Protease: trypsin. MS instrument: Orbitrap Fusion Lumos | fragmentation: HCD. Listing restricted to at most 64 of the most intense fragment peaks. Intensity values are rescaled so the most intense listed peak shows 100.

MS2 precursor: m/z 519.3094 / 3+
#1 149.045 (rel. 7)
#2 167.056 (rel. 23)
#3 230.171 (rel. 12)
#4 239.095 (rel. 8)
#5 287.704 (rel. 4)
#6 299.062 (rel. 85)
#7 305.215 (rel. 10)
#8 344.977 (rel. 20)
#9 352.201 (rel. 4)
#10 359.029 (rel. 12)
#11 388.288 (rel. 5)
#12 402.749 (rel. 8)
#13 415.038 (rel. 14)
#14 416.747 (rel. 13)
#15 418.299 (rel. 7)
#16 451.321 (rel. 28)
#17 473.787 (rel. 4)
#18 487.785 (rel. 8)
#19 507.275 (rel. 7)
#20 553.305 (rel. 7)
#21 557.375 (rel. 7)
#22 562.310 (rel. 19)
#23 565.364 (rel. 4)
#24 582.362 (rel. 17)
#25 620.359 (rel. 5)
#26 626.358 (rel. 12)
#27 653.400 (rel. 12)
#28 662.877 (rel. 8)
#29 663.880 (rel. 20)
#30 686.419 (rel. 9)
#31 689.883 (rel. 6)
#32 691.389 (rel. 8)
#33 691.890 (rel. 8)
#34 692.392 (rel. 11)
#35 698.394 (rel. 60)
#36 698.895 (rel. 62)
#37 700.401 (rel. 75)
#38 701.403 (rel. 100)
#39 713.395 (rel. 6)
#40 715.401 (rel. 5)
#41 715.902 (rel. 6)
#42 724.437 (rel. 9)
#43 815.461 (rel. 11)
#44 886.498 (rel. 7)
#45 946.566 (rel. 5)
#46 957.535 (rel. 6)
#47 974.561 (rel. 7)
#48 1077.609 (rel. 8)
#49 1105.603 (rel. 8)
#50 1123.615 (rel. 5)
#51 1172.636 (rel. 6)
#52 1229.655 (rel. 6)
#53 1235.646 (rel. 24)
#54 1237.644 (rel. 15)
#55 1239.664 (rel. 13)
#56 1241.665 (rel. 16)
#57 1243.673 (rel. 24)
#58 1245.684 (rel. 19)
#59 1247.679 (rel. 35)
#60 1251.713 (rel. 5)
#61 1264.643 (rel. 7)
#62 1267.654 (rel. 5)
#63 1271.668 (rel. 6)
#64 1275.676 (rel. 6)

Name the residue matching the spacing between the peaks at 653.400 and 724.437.
That is a gap of 71.037, so it matches alanine (A) (residue mass 71.037).

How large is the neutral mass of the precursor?
1554.906 Da [(m/z − 1.00728) × 3].

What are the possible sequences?
1. [TMTpro]-LREEAAMK[TMTpro] 0.99

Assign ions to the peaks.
{"451.321": "y(1)", "582.362": "y(2)", "653.400": "y(3)", "724.437": "y(4)", "418.299": "b(1)", "287.704": "b(2)^2", "416.747": "b(4)^2", "974.561": "b(6)", "487.785": "b(6)^2", "1105.603": "b(7)", "553.305": "b(7)^2", "557.375": "b(2)-NH3", "686.419": "b(3)-NH3", "815.461": "b(4)-NH3", "886.498": "b(5)-NH3", "957.535": "b(6)-NH3", "946.566": "a(6)", "1077.609": "a(7)", "305.215": "intact tag"}

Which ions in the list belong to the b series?
b1, b2, b4, b6 and b7.

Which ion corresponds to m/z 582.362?
Ion y(2) is the peak at m/z 582.362: the last 2 residues (MK), charge 1+.

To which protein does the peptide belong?
Protein FAM162A (Fam162a, Q9D6U8), residues 144 to 151.

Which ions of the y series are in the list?
y1, y2, y3 and y4.